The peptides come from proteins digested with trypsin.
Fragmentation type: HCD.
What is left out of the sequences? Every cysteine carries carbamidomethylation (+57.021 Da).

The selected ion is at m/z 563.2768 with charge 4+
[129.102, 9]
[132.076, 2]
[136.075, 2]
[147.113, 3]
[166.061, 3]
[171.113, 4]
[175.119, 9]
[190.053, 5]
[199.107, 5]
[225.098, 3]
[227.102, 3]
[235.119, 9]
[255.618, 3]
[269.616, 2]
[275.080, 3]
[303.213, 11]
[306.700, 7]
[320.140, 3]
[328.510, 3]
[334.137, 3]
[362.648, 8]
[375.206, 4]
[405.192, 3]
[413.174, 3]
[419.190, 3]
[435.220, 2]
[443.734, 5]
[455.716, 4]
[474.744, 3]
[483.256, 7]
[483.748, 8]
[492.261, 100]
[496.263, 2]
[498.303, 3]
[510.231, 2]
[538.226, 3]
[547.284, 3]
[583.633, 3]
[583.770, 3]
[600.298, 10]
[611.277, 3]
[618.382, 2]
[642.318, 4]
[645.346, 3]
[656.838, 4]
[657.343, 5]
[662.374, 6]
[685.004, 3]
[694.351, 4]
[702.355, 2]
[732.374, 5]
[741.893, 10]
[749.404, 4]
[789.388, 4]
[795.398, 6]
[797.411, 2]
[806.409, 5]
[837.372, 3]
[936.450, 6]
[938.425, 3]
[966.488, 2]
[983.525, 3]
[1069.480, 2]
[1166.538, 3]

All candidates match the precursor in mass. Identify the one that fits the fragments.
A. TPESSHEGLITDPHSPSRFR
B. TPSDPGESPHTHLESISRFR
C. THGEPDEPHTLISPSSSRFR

Candidate A: TPESSHEGLITDPHSPSRFR. The matched b and y ions number 16 for A, 2 for B and 2 for C.

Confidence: very strong, 99%
Marked peaks:
- y(1)+, 175.119
- y(5)+, 662.374
- y(6)+, 749.404
- y(6)++, 375.206
- y(7)++, 443.734
- y(8)++, 492.261
- y(8)+++, 328.510
- y(10)++, 600.298
- y(11)++, 656.838
- y(13)++, 741.893
- y(14)++, 806.409
- y(15)+++, 583.633
- b(2)+, 199.107
- b(6)++, 320.140
- b(8)++, 413.174
- b(9)+, 938.425
- y(5)-NH3+, 645.346
- y(6)-NH3+, 732.374
- y(7)-NH3++, 435.220
- y(8)-NH3+, 966.488
- y(8)-H2O++, 483.256
- y(8)-NH3++, 483.748
- y(14)-H2O++, 797.411
- a(2)+, 171.113
- internal-SH, 225.098
- internal-PE, 227.102
- internal-PH, 235.119
- internal-PESSH, 538.226
- y(11)++ isotope, 657.343